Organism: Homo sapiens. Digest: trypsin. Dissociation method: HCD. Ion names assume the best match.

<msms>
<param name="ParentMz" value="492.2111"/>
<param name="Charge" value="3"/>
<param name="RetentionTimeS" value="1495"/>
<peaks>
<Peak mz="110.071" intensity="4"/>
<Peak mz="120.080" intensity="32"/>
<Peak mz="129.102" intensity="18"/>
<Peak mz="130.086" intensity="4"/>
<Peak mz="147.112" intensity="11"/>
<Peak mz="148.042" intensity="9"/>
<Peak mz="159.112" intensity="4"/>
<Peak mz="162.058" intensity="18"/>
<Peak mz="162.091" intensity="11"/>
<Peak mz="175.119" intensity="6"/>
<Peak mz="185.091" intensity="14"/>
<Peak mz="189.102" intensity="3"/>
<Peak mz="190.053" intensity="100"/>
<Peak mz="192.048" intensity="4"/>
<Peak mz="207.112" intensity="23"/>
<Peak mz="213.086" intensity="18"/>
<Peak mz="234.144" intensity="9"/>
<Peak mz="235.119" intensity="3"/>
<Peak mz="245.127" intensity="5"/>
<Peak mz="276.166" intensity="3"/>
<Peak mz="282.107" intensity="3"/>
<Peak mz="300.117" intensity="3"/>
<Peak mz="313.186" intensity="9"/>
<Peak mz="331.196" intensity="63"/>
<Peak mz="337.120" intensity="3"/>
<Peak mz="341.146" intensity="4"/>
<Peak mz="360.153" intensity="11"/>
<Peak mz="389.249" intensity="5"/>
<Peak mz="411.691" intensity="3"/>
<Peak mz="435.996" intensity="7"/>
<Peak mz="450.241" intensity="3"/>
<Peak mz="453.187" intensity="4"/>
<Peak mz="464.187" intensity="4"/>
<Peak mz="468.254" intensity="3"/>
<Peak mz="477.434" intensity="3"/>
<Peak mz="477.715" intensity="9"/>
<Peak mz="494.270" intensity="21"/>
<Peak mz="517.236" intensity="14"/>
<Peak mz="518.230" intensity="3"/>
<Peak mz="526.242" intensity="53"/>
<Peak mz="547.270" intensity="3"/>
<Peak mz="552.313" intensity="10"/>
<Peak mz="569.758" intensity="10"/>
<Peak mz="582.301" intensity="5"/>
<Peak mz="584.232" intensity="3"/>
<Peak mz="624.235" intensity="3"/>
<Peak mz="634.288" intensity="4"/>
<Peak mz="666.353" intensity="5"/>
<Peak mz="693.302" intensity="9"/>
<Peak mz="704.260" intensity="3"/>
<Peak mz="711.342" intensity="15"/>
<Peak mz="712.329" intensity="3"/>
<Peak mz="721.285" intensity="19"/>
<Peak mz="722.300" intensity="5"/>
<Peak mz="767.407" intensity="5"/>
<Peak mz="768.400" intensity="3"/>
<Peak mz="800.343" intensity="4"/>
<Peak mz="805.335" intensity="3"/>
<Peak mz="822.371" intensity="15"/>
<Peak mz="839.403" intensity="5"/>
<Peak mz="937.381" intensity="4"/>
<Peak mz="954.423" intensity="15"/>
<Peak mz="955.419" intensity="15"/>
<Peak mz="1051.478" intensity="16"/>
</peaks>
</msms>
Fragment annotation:
147.112,y1 +K
234.144,y2 +S
331.196,y3 +P
468.254,y4 +H
582.301,y5 +N
711.342,y6 +E
839.403,y7 +Q
954.423,y8 +D
477.715,y8^2
1051.478,y9 +P
526.242,y9^2
569.758,y10^2 +S
190.053,b1 +(ac)-M(ox)
337.120,b2 +F
129.102,y1-H2O
130.086,y1-NH3
313.186,y3-H2O
450.241,y4-H2O
822.371,y7-NH3
411.691,y7-NH3^2
517.236,y9-H2O^2
634.288,y11-H2O^2
360.153,b3-CH4SO
162.058,a1
185.091,int SP
213.086,int PD
235.119,int HP
282.107,int SPD-H2O
300.117,int SPD
341.146,int PDQ
584.232,int PDQEN
721.285,int PDQENH
110.071,H immonium
120.080,F immonium
955.419,y8 isotope
Call: (ac)-M(ox)FSPDQENHPSK
Certainty: confident, 99%
Alternative assignments: n/a
Share of listed intensity explained: 76%
Bond coverage: 11 of 11
From protein: E3 ubiquitin-protein ligase pellino homolog 1 (PELI1, Q96FA3)
Protein positions: 1-12
Taxon: Homo sapiens
Neutral mass: 1473.611 Da
Order taken from the database: none